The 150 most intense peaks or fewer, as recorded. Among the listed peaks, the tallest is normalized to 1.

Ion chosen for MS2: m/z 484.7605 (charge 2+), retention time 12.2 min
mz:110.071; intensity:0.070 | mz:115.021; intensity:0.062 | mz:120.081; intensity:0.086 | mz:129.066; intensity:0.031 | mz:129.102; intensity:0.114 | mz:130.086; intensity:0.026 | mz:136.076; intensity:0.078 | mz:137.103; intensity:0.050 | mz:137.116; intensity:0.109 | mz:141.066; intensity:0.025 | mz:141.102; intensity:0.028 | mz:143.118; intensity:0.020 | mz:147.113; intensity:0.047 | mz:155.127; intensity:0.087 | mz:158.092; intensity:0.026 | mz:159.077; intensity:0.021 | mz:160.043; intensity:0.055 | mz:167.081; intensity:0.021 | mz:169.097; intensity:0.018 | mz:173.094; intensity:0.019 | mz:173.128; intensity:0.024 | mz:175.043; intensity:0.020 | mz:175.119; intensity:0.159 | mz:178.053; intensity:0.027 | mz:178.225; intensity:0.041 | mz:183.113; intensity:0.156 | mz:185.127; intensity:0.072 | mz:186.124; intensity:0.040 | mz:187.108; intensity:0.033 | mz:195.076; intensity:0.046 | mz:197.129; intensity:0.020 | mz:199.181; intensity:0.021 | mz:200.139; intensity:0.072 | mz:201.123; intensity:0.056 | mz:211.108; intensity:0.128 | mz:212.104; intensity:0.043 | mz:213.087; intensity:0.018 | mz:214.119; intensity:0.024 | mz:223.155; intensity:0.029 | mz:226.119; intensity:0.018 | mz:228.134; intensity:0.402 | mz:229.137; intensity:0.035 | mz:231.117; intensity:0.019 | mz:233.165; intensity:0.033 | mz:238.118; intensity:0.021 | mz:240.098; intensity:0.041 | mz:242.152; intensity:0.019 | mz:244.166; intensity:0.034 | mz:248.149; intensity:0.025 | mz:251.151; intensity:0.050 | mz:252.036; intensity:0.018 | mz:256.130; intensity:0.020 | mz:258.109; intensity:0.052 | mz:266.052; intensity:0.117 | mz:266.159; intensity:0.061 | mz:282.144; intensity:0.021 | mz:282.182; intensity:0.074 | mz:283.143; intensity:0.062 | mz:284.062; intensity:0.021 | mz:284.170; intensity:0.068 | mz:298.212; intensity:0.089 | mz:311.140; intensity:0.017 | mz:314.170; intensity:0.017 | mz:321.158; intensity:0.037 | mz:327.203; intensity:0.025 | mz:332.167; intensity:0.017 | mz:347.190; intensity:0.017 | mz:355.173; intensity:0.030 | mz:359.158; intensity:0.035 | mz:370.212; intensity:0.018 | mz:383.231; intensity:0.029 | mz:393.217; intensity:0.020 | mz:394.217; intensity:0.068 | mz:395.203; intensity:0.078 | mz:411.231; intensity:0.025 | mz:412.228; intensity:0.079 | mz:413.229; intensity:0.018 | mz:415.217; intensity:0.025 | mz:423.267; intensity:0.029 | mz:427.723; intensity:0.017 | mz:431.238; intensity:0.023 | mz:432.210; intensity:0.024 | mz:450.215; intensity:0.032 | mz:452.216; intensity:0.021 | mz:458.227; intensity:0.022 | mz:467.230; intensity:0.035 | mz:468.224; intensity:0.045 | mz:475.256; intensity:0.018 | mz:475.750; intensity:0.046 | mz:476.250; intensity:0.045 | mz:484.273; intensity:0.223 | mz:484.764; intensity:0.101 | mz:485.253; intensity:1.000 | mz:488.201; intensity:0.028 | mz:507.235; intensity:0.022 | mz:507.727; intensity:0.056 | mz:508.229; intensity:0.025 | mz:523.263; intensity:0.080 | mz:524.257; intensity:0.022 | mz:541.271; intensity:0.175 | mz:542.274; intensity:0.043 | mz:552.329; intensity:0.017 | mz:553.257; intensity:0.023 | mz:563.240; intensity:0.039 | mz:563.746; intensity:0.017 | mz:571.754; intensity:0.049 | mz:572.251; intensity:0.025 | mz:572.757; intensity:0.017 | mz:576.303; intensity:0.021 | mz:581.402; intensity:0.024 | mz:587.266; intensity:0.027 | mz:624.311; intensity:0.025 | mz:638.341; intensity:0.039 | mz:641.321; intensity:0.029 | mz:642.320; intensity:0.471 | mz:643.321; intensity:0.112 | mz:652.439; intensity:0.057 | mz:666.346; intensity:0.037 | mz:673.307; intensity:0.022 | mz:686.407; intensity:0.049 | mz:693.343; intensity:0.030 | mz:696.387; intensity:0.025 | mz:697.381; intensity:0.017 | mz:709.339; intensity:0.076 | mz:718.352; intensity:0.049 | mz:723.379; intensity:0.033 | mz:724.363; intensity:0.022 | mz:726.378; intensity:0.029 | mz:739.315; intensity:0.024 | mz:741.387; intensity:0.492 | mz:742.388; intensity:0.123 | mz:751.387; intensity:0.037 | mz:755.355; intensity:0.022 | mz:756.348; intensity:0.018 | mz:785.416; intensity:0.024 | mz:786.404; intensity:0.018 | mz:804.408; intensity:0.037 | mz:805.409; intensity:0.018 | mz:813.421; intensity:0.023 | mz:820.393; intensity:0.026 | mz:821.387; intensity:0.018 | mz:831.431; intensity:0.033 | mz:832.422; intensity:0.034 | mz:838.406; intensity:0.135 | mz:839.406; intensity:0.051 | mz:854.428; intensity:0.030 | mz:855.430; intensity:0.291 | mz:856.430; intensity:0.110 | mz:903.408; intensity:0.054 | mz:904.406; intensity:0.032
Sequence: LNVTEQEK[Label:13C(6)15N(2)], 0.99
Monoisotopic mass: 967.5066 Da; Precursor error: -0.1 ppm; Intensity explained: 44%; Backbone bonds with an ion: 7 of 7; From protein: Alpha-enolase (ENO1, P06733); Organism: Homo sapiens
Fragment ions:
y1: 155.127
y2: 284.170
y3: 412.228
y4: 541.271
y5: 642.320
y6: 741.387
y7: 855.430
b2: 228.134
b3: 327.203
y1-H2O: 137.116
y2-H2O: 266.159
y3-H2O: 394.217
y3-NH3: 395.203
y4-H2O: 523.263
y5-H2O: 624.311
y6-H2O: 723.379
y6-NH3: 724.363
y7-NH3: 838.406
b2-NH3: 211.108
a2: 200.139
precursor^2+: 484.764
int. VT-CO: 173.128
int. VT-H2O: 183.113
int. NV-CO: 186.124
int. VT: 201.123
int. NV: 214.119
int. EQ-H2O: 240.098
int. EQ: 258.109
int. TEQ: 359.158
int. VTEQ: 458.227
int. TEQE: 488.201
b2 13C: 229.137
y3 13C: 413.229
y4 13C: 542.274
y5 13C: 643.321
y6 13C: 742.388
y7-NH3 13C: 839.406
y7 13C: 856.430

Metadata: Species: Homo sapiens. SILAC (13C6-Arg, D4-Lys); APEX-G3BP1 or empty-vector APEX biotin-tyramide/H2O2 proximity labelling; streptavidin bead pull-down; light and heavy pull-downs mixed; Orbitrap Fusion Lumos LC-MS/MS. Sample conditions: strain: PC-3; material: cells; extract: streptavidin pull-down of APEX-biotinylated proteins; silac mix: light empty-vector APEX control and heavy APEX-G3BP1. Digested with trypsin. Fragmentation by HCD; spectra measured on Orbitrap Fusion Lumos.